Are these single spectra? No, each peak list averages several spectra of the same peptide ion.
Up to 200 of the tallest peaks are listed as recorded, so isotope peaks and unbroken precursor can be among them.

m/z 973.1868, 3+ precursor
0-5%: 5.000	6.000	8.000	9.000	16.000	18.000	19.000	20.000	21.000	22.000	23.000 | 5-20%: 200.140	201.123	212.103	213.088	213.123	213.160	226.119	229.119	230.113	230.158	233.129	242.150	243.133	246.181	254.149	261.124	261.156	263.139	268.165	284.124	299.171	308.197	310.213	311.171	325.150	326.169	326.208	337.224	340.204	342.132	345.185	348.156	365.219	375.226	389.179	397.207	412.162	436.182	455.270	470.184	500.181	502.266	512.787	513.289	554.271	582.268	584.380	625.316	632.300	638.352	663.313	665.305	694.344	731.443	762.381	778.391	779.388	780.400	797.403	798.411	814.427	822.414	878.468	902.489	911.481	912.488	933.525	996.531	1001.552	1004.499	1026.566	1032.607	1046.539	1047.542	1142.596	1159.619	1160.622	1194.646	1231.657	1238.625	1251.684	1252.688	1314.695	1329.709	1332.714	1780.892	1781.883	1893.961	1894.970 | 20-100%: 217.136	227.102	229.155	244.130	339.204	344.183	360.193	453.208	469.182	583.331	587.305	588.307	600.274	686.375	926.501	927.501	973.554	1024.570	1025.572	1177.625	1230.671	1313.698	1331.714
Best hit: Q[Gln->pyro-Glu]WNGITLLHLATYTAGGLPLQVPDEVK
Match confidence: 0.99
Modifications: cyclisation to pyroglutamate on Q1
Elemental formula: C135H209N33O39
Calculated mass: 2916.5385 Da
Backbone bonds with an ion: 15 of 26
Organism: Escherichia coli
Stretches of unproven order: Q1-N3, T6-H9, Y13-A15, P19-L20, P23-D24, V26-K27
Annotated peaks:
246.181  y2
375.226  y3
587.305  y5
686.375  y6
814.427  y7
1024.570  y9
512.787  y9++
1251.684  y12
412.162  b3
469.182  b4
582.268  b5
1046.539  b9
1159.619  b10
1230.671  b11
1331.714  b12
1780.892  b17
1893.961  b18
229.155  y2-NH3
797.403  y7-NH3
1177.625  y11-NH3
996.531  y19-NH3++
665.305  b6-H2O
778.391  b7-H2O
1142.596  b10-NH3
1313.698  b12-H2O
554.271  a5
201.123  EV-CO internal
212.103  TAG-H2O internal
213.088  PD internal
229.119  EV internal
230.113  TAG internal
242.150  LQ internal
268.165  GLP internal
299.171  AGGL internal
339.204  PLQ internal
342.132  PDE internal
230.158  y2-NH3 isotope
340.204  PLQ internal isotope
470.184  b4 isotope
513.289  y9++ isotope
588.307  y5 isotope
779.388  b7-H2O isotope
780.400  b7-H2O 2nd isotope
798.411  y7-NH3 isotope
1025.572  y9 isotope
1026.566  y9 2nd isotope
1047.542  b9 isotope
1160.622  b10 isotope
1231.657  b11 isotope
1252.688  y12 isotope
1314.695  b12-H2O isotope
1332.714  b12 isotope
1781.883  b17 isotope
1894.970  b18 isotope

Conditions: The sample was sourced from Escherichia coli. Fragmentation type: HCD.